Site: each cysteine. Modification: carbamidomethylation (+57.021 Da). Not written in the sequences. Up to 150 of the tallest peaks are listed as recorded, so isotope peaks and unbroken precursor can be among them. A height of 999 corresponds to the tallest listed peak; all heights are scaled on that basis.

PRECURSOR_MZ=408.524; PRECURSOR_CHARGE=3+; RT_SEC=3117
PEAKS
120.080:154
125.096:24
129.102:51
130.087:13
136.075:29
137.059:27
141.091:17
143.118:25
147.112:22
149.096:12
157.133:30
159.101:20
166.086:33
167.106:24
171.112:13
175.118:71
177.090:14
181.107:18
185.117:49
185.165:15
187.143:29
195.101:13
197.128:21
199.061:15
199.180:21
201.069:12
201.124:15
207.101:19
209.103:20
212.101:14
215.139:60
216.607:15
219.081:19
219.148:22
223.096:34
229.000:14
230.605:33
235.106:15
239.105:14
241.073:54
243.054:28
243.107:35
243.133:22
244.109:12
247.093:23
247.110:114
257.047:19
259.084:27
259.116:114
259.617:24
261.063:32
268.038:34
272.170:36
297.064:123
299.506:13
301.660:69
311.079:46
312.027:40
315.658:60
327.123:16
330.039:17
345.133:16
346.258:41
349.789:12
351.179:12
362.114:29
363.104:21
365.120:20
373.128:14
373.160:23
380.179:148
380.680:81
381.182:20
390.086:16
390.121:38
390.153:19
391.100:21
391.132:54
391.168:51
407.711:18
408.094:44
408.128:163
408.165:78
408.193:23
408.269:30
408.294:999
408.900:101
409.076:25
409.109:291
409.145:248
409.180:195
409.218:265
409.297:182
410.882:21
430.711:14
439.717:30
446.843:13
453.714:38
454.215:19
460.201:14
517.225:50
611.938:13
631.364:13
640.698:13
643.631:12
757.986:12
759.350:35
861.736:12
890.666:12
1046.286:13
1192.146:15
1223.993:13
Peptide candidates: {"HAGGHGIEFAPM": 0.99}
Mods: none
Calculated mass: 1222.5553 Da
Matched intensity: 17%
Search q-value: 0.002
Precursor neutral mass: 1222.550 Da
Cleavage: one end was not made by the enzyme
Residues whose order the peaks leave open: H1-A2, G3-H5, P11-M12
Annotation:
120.080	imm(F)
181.107	a2
209.103	b2
230.605	b5²⁺
247.110	y2
259.116	b6²⁺
259.617	b6²⁺ iso1
315.658	b7²⁺
380.179	b8²⁺
380.680	b8²⁺ iso1
381.182	b8²⁺ iso2
453.714	b9²⁺
454.215	b9²⁺ iso1
460.201	b5
517.225	b6
759.350	b8

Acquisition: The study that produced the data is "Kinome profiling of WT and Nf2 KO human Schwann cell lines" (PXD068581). The sample analysed here came from Homo sapiens. Digestion: trypsin. Acquisition: HCD on Q Exactive HF.